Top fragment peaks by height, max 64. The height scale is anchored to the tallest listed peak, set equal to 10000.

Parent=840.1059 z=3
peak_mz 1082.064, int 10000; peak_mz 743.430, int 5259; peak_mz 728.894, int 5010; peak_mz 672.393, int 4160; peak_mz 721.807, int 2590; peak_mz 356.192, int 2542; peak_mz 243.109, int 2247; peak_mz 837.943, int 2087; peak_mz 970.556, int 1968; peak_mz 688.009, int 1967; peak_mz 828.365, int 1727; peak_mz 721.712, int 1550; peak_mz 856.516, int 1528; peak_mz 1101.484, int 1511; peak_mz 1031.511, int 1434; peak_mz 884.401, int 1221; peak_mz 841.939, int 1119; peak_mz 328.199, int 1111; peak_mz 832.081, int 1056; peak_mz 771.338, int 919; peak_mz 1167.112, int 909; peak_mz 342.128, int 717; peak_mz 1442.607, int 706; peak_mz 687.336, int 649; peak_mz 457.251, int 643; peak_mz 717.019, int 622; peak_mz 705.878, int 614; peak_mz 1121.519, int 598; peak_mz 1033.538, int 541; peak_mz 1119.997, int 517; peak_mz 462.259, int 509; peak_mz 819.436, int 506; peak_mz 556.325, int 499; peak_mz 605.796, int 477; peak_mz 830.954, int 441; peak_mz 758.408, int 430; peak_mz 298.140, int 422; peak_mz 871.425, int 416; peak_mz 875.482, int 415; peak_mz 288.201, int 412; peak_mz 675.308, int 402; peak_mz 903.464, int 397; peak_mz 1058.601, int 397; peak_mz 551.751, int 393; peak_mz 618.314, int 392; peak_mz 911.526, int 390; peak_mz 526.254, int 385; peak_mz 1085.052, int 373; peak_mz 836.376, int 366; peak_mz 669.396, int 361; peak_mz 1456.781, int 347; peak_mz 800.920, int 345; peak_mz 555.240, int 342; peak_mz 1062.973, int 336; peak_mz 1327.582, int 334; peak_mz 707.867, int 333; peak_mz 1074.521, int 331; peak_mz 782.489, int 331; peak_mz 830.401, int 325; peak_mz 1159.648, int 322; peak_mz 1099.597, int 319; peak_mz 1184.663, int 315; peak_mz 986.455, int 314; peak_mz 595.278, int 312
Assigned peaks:
- y2 +LR, 288.201
- y15++, 819.436
- y18++ +WEL, 1033.538
- y19++ +P, 1082.064
- y21++ +GL, 1167.112
- b3 +NAG, 243.109
- b4 +L, 356.192
- a4, 328.199
ID: NAGLPWELGLAETHQTLVANDLR (highly likely, 90%)
Formula: C111H176N32O35
Calculated monoisotopic mass: 2517.2976 Da
Cleavages seen: 6 of 22
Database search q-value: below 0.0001
Residues whose order the peaks leave open: N1-A2, W6-L8, G9-D21, L22-R23

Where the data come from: Sample source (organism): Arabidopsis thaliana. GS-tagged KNL2 was affinity-purified on IgG magnetic beads from PSB-D cell extracts, separated by SDS-PAGE, and the gel lanes were sliced and digested in-gel with trypsin. Peptides were run on a C18 nanoLC coupled to a maXis plus UHR-QTOF with DDA and CID. The digesting enzyme was trypsin. Data were collected on maXis.